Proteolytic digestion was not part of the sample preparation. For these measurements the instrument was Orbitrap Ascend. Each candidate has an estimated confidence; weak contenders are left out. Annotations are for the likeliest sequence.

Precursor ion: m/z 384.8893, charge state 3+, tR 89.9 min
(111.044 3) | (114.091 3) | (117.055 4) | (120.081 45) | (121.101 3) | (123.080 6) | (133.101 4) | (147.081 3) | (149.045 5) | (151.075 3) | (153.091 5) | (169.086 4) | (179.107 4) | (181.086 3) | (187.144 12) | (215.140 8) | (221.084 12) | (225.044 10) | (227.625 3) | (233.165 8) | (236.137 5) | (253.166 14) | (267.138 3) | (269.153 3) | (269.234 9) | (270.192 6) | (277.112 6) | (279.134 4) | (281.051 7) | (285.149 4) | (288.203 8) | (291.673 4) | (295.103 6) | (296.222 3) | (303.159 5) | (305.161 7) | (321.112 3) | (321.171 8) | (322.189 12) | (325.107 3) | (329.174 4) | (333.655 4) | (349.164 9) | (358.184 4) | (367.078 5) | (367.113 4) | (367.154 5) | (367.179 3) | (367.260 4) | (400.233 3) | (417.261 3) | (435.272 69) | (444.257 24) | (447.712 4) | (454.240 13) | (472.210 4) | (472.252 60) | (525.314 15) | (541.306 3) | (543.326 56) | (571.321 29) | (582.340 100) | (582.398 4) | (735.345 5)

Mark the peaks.
322.189 = y2 | 435.272 = y3 | 582.340 = y4 | 291.673 = y4^2 | 270.192 = b2 | 472.252 = b4 | 571.321 = b5 | 305.161 = y2-NH3 | 417.261 = y3-H2O | 253.166 = b2-NH3 | 454.240 = b4-H2O | 227.625 = b4-H2O^2 | 444.257 = a4 | 543.326 = a5 | 120.081 = imm(F)

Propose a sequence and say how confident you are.
LRDSVFLRF (secure)

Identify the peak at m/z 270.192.
The signal at m/z 270.192 is annotated b2: the first 2 residues (LR), charge 1+.